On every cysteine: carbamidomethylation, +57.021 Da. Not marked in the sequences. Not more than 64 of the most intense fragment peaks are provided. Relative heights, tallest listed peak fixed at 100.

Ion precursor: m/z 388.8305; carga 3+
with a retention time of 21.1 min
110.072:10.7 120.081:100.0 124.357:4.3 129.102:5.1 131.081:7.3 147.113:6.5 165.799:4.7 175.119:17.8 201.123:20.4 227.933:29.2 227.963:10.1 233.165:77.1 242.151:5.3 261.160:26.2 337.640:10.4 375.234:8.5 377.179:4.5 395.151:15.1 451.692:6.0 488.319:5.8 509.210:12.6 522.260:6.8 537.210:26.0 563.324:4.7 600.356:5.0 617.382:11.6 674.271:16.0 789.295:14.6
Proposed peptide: FDIDHCSDR - firm, 99%
Mods: only the fixed ones; Formula: C47H69N15O18S; Monoisotopic mass: 1163.4666 Da; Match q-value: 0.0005; Neutral mass: 1163.470 Da; Termini: one end was not made by the enzyme; Order taken from the database: S7-D8
What each peak is: 110.072 -> immonium H, 120.081 -> immonium F, 175.119 -> y1, 337.640 -> y5^2, 377.179 -> y3, 395.151 -> y6^2, 451.692 -> y7^2, 509.210 -> y8^2, 537.210 -> y4, 674.271 -> y5, 789.295 -> y6

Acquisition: The study covers Mus musculus and Heterocephalus glaber. Experimental condition: extract: in-gel tryptic digest. The protease used was trypsin. Acquisition details: instrument Orbitrap Exploris 480, fragmentation HCD.